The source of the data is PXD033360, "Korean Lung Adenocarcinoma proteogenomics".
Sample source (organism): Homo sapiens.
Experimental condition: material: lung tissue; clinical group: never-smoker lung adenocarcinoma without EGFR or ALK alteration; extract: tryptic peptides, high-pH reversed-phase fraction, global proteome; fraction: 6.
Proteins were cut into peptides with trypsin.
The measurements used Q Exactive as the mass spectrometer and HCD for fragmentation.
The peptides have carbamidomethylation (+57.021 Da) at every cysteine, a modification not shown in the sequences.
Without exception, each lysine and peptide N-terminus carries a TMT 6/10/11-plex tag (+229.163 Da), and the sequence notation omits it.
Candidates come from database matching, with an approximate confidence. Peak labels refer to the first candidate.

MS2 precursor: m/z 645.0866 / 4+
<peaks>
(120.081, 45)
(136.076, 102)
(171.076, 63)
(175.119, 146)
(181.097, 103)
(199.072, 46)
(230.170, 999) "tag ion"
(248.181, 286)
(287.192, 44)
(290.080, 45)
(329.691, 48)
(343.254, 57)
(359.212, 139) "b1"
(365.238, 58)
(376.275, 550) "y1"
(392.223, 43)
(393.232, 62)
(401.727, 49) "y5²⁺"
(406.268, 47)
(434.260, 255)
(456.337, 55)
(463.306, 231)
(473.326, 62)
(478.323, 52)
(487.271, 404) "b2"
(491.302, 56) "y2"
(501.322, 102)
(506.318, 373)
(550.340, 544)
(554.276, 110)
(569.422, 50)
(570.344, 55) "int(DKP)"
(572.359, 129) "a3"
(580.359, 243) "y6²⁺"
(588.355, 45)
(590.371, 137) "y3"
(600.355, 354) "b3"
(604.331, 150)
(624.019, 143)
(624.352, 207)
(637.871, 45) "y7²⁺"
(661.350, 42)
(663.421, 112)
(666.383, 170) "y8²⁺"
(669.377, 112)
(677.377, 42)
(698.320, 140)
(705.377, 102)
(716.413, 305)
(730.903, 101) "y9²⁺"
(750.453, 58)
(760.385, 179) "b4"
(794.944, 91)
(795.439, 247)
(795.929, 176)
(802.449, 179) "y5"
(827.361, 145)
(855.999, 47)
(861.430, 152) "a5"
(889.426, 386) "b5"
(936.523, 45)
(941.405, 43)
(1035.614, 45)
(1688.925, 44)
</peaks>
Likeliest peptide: EQICEVEEGDKPDVDK
Probability: 99%
Chemical formula: C101[13C]12H184N23[15N]3O39S; Monoisotopic mass: 2576.3248 Da; Share of listed intensity explained: 45%; Source protein: Retinaldehyde dehydrogenase 3 (ALDH1A3, P47895); Protein positions: 58-73; Protein's organism: Homo sapiens; Precursor neutral mass: 2576.317 Da